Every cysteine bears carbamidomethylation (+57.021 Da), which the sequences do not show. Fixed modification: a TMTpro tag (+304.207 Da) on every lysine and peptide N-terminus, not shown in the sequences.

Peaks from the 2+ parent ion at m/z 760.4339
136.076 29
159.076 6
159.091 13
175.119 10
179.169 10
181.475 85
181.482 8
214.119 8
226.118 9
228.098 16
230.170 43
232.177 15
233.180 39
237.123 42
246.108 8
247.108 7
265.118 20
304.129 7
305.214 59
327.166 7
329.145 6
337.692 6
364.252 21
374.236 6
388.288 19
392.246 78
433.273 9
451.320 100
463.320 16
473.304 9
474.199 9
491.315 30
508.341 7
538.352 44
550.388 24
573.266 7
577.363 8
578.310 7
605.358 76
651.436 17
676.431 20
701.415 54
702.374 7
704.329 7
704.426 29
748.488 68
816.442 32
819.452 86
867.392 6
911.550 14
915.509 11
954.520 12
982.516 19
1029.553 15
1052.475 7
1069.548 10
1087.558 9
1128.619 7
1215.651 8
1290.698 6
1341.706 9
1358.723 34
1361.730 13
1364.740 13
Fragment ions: 451.320 -> y1 +K | 538.352 -> y2 +S | 701.415 -> y3 +Y | 816.442 -> y4 +D | 915.509 -> y5 +V | 1029.553 -> y6 +N | 1128.619 -> y7 +V | 392.246 -> b1 +S | 491.315 -> b2 +V | 605.358 -> b3 +N | 704.426 -> b4 +V | 819.452 -> b5 +D | 982.516 -> b6 +Y | 1069.548 -> b7 +S | 473.304 -> b2-H2O | 364.252 -> a1 | 463.320 -> a2 | 577.363 -> a3 | 676.431 -> a4 | 954.520 -> a6 | 214.119 -> internal VN | 329.145 -> internal NVD | 136.076 -> immonium Y | 305.214 -> intact tag
Top hit: SVNVDYSK
Estimated confidence: high
Modifications: only the fixed ones | Precursor mass error: -0.4 ppm | Intensity explained: 54% | Cleavages seen: 7 of 7 | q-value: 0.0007 | Neutral mass: 1518.853 Da | Cleavage: one end was not made by the enzyme | Residues the ladder does not order: none

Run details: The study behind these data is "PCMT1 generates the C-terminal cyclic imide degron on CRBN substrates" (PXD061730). Species in the dataset: Homo sapiens and Mus musculus. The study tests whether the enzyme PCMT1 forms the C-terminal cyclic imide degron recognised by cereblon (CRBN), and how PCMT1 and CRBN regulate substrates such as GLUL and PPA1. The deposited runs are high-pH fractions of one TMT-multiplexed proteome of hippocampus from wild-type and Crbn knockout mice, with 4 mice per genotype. Sample details: run type: fraction series; material: hippocampus; tmt channels: wild type and Crbn knockout mice (4 each); fraction: 7. Digestion was done with trypsin. The instrument in this experiment was Orbitrap Eclipse; ions were fragmented by HCD.